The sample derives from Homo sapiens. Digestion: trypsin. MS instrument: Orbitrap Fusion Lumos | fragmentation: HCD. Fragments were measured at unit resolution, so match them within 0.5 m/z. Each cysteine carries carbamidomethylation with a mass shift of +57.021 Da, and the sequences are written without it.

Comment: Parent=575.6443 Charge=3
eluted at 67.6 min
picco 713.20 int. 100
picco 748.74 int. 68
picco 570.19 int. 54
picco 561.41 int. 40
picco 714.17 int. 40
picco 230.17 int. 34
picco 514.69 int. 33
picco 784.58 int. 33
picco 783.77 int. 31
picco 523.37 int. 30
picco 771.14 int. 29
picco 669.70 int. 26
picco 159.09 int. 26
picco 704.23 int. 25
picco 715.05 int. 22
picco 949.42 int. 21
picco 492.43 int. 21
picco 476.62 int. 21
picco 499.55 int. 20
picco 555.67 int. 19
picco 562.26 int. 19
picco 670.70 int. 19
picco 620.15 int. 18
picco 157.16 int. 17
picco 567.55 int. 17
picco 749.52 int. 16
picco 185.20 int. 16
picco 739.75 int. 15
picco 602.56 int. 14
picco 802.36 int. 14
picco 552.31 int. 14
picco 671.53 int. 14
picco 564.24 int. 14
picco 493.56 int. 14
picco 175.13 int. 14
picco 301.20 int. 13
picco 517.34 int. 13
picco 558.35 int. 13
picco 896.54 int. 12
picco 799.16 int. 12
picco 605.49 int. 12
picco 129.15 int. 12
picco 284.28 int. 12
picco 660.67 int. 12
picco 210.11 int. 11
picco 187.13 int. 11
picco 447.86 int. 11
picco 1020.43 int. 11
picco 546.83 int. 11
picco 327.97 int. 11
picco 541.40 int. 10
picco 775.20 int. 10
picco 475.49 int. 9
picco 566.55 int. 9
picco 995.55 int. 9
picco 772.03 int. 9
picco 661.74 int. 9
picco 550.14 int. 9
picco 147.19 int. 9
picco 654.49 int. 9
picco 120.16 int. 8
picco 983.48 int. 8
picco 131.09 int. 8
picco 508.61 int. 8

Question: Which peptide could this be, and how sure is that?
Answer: {"(+43.01)-DAASVDKVLELKEHK": "high"}

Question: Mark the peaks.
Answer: 129.15: y1-H2O+; 131.09: a1+; 147.19: y1+; 159.09: b1+; 230.17: b2+; 284.28: y2+; 301.20: b3+; 327.97: y5++; 499.55: y13+++; 523.37: y14+++ or y4-H2O+; 541.40: y4+; 620.15: y10++; 654.49: y5+; 669.70: y11++; 713.20: y12++; 748.74: y13++; 783.77: y14++ or y6+; 896.54: y7+; 995.55: y8+

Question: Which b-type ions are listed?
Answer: b1, b2 and b3.

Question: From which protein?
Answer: Heterogeneous nuclear ribonucleoprotein D-like (HNRNPDL, O14979), residues 198 to 212.

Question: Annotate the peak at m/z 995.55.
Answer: Ion: y8+. m/z: 995.55. Corresponds to the last 8 residues (VLELKEHK), charge 1+.